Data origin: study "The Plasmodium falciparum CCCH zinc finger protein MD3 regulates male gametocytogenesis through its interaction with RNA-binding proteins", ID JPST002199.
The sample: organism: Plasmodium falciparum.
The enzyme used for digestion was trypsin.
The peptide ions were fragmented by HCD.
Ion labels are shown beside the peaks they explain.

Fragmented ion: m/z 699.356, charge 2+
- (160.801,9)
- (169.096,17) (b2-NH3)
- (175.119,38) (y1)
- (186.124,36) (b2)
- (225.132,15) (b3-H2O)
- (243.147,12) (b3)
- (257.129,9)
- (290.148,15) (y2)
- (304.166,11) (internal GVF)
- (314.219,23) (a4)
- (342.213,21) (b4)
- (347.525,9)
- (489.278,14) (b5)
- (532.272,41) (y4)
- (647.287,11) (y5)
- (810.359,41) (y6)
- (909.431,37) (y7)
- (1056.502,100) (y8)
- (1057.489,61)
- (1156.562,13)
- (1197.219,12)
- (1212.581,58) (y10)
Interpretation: GKGVFVYDIEDR (prob. 0.99)
Mods: none
Chemical formula: C63H96N16O20
Bond coverage: 9 of 11
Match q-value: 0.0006
Measured neutral mass: 1396.697 Da